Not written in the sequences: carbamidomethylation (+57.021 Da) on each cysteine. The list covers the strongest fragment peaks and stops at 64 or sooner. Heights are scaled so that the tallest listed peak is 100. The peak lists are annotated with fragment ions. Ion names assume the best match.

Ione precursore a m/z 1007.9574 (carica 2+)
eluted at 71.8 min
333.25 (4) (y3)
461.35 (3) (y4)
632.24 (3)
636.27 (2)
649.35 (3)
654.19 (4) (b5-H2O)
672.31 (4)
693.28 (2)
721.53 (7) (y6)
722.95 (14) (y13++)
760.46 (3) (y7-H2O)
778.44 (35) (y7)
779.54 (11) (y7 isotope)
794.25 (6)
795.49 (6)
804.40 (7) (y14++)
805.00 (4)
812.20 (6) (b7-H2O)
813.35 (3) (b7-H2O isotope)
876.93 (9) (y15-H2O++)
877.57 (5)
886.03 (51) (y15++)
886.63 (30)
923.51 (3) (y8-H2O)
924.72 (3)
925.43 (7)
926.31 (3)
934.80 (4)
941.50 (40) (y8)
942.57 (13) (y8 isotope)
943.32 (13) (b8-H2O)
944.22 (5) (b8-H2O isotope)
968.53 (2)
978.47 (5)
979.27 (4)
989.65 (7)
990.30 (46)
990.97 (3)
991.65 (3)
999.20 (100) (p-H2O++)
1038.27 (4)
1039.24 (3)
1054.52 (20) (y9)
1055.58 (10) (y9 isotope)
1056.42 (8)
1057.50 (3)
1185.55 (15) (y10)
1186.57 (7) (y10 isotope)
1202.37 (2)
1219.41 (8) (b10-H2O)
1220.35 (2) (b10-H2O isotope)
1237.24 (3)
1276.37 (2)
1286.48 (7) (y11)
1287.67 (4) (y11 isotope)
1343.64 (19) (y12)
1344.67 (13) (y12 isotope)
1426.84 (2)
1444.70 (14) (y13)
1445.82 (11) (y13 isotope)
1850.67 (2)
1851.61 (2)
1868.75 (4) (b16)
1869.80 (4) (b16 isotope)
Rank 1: EDYYTGTMIYGPYKGEK (0.99)
Mods: none; Formula: C92H131N19O30S; Calculated monoisotopic mass: 2013.9030 Da; Precursor error: -1.4 ppm; Explained intensity: 72%; Bond coverage: 13 of 16; Taxon: Saccharomyces cerevisiae; Measured neutral mass: 2013.900 Da

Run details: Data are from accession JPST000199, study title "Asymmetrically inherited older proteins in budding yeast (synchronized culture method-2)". Source organism: Saccharomyces cerevisiae. The sample: run type: fraction series; material: daughter cells; time: one synchronized cell cycle from virgin G1 cells; fraction: 4. The proteins were cleaved with trypsin. Analysis was carried out on LTQ Orbitrap. Fragment masses are of low resolution, good to about 0.5 m/z.